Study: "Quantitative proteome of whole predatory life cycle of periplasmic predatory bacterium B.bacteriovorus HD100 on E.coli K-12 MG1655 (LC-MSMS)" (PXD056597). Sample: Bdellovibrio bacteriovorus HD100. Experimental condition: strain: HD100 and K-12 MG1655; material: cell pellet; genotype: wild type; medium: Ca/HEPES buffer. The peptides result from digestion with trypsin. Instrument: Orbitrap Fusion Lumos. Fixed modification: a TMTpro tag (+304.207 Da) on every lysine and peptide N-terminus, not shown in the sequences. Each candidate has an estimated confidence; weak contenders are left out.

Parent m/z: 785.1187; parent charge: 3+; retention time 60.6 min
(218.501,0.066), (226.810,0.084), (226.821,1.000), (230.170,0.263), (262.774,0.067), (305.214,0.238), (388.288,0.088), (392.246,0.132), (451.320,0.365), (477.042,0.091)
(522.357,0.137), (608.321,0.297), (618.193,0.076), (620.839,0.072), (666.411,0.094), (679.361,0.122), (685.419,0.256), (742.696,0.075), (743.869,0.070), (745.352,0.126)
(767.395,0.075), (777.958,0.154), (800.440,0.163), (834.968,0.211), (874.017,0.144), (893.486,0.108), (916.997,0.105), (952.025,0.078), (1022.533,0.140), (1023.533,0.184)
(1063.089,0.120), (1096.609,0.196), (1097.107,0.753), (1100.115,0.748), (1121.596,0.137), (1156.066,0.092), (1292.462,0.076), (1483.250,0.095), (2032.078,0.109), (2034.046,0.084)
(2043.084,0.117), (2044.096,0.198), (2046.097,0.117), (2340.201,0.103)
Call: STDATLEVKDYAK [65%] / STDATIEVKDYAK [35%]
Peak annotations, taking the likeliest candidate:
  305.214 intact tag
  392.246 b1
  451.320 y1
  522.357 y2
  608.321 b3
  666.411 y6++
  679.361 b4
  685.419 y3
  800.440 y4
  834.968 b10++
  893.486 b6
  952.025 b12++
  1022.533 b7
  1121.596 b8